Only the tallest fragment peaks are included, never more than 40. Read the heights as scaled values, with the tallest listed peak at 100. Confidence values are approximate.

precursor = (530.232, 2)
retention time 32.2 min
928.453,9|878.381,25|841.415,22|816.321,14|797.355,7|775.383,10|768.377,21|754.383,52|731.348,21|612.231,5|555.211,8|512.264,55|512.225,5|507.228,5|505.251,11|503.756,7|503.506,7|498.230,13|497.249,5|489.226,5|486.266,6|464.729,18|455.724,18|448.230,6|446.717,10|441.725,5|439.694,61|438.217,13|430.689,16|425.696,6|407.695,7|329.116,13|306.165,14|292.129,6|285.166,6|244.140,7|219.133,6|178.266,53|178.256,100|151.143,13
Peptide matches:
1. SRFGGPEM(+15.99)Y [0.99]
PTMs: oxidation on M8; Formula: C46H66N12O15S; Cleavages seen: 5 of 8; Source protein: E3 ubiquitin-protein ligase DTX3L (DTX3L, Q8TDB6); Taxon: Homo sapiens; Neutral mass: 1058.449 Da
Annotated peaks:
928.453,9 [unknown]|878.381,25 [b8+]|841.415,22 [unknown]|816.321,14 [y7+]|797.355,7 [unknown]|775.383,10 [unknown]|768.377,21 [unknown]|754.383,52 [unknown]|731.348,21 [b7+]|612.231,5 [y5+]|555.211,8 [y4+]|512.264,55 [unknown]|512.225,5 [unknown]|507.228,5 [unknown]|505.251,11 [b5+]|503.756,7 [unknown]|503.506,7 [unknown]|498.230,13 [prec-CH4SO++]|497.249,5 [unknown]|489.226,5 [unknown]|486.266,6 [unknown]|464.729,18 [unknown]|455.724,18 [unknown]|448.230,6 [b4+]|446.717,10 [unknown]|441.725,5 [unknown]|439.694,61 [b8++]|438.217,13 [unknown]|430.689,16 [b8-H2O++]|425.696,6 [unknown]|407.695,7 [unknown]|329.116,13 [y2+]|306.165,14 [unknown]|292.129,6 [unknown]|285.166,6 [unknown]|244.140,7 [b2+]|219.133,6 [unknown]|178.266,53 [unknown]|178.256,100 [unknown]|151.143,13 [unknown]
Probably mixed in: RQPDSGISSI (2+, m/z 530.27): 219.133 [y2+], 285.166 [b2+], 306.165 [y3+], 497.249 [b4+], 754.383 [b7+], 775.383 [y8+], 841.415 [b8+], 928.453 [b9+]

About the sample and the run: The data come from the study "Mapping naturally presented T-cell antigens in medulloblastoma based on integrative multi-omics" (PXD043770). organism=Homo sapiens. Recorded for this sample: material: brain tumor tissue; clinical group: medulloblastoma; extract: HLA class I immunoprecipitation (W6/32). The analysis was done without digesting the sample with a protease. Fragmentation was carried out by CID, with Orbitrap Fusion Lumos as the instrument.